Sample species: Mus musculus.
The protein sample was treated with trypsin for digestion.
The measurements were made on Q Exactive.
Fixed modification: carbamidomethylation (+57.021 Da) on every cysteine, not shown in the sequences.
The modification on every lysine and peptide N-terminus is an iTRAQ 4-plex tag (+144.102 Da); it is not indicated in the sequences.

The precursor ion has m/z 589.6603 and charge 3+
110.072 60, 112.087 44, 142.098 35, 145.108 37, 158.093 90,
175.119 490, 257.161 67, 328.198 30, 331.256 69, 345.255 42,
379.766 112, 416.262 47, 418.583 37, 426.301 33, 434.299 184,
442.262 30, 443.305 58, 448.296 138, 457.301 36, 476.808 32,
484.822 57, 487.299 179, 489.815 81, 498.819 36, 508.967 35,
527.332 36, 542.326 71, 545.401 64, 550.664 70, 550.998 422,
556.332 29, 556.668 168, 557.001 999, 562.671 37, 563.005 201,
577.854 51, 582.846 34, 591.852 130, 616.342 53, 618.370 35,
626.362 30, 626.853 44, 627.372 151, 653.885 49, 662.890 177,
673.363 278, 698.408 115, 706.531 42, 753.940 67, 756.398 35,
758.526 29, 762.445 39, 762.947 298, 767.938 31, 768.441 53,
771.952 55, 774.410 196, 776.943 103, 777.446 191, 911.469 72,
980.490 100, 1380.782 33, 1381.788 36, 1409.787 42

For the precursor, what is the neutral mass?
The expression (m/z − 1.00728) × 3 evaluates to 1765.959 Da.

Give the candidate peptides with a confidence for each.
KKS(ph)HTGEAAAVR
How sure: 99%

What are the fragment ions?
110.072  H immonium
112.087  R-NH3 immonium
145.108  tag ion
158.093  y1-NH3
175.119  y1
257.161  y2-NH3
328.198  y3-NH3
345.255  b2++
379.766  b3-H3PO4++
416.262  y4
448.296  b4-H3PO4++
487.299  y5
498.819  b5-H3PO4++
527.332  b6-H3PO4++
557.001  precursor-H3PO4+++
591.852  b7-H3PO4++
616.342  y6
626.853  y11-H3PO4++
627.372  b8-H3PO4++
662.890  b9-H3PO4++
673.363  y7
698.408  b10-H3PO4++
756.398  y8-H2O
758.526  b3-H3PO4
774.410  y8
911.469  y9
980.490  y10-H3PO4

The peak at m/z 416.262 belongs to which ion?
The peak at m/z 416.262 is y4: the last 4 residues (AAVR), charge 1+.

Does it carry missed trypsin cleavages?
Missed cleavage count: 2; located after K1 and K2.